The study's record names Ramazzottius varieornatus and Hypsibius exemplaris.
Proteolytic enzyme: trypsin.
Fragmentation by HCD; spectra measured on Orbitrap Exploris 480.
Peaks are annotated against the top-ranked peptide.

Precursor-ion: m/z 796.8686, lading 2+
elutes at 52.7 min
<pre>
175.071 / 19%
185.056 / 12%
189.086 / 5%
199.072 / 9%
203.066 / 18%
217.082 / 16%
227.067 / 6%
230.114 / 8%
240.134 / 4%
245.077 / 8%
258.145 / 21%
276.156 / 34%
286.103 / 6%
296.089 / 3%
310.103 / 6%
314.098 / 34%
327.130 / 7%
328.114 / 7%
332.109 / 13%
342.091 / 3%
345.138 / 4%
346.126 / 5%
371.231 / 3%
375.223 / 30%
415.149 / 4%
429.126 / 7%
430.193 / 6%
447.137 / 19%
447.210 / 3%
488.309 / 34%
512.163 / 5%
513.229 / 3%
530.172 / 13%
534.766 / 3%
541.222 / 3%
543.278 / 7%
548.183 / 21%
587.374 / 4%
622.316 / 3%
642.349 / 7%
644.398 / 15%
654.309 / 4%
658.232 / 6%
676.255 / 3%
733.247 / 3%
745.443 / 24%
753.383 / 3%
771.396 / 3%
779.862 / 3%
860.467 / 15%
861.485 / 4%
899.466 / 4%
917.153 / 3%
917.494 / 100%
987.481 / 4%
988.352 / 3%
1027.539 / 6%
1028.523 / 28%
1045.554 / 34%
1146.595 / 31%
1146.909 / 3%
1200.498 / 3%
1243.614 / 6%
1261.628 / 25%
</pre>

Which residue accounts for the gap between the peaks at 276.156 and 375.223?
That is a gap of 99.067, so it matches valine (V) (residue mass 99.068).

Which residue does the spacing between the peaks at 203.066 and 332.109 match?
Measured gap 129.043 versus residue mass 129.043: a match to glutamate (E).

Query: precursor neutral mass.
1591.723 Da, obtained as 2 × (m/z − 1.00728).

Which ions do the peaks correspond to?
276.156 y2 +EK; 375.223 y3 +V; 488.309 y4 +L; 587.374 y5 +V; 644.398 y6 +G; 745.443 y7 +T; 860.467 y8 +D; 917.494 y9 +G; 1045.554 y10 +Q; 1146.595 y11 +T; 1261.628 y12 +D; 203.066 b2 +DS; 332.109 b3 +E; 447.137 b4 +D; 548.183 b5 +T; 258.145 y2-H2O; 1027.539 y10-H2O; 1028.523 y10-NH3; 1243.614 y12-H2O; 622.316 y12-H2O++; 185.056 b2-H2O; 314.098 b3-H2O; 429.126 b4-H2O; 530.172 b5-H2O; 658.232 b6-H2O; 988.352 b10-H2O; 1200.498 b12-H2O; 175.071 a2; 189.086 internal SE-CO; 199.072 internal SE-H2O; 217.082 internal SE; 227.067 internal ED-H2O; 230.114 internal TQ; 245.077 internal ED; 327.130 internal DTQ-H2O; 328.114 internal EDT-H2O; 345.138 internal DTQ; 346.126 internal EDT; 371.231 internal TGVL

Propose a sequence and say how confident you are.
DSEDTQGDTGVLVEK (99%)